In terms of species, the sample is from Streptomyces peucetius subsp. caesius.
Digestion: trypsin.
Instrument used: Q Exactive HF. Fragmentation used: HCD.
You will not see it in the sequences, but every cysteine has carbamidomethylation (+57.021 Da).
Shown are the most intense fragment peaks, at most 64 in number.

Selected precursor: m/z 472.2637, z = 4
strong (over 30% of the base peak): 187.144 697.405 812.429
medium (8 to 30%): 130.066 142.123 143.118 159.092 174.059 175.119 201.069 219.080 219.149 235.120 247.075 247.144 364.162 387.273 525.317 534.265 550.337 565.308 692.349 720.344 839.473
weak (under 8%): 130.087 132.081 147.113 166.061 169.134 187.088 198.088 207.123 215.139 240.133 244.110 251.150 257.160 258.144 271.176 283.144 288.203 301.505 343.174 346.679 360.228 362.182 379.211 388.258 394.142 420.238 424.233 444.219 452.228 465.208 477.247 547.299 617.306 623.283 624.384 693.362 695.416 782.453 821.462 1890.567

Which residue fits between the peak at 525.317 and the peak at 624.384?
Observed difference: 99.067. Matching residue: valine (V). Residue mass: 99.068.

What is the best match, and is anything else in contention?
TIPHELGWIGSAVHLQK
Estimated confidence: 0.99

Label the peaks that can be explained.
147.113,y1
388.258,y3
525.317,y4
624.384,y5
695.416,y6
782.453,y7
839.473,y8
420.238,y8++
215.139,b2
130.087,y1-NH3
257.160,y2-H2O
258.144,y2-NH3
821.462,y8-H2O
187.144,a2
364.162,internal PHE
379.211,internal HLQ
477.247,internal IPHE
534.265,internal PHELG
720.344,internal PHELGW
159.092,W immonium
Probably mixed in: MDFYVLR, 2+, precursor 472.24. Ions: y1 175.119, b2 247.075, y2 288.203, y3 387.273, b3 394.142, y4 550.337, y5 697.405, y6 812.429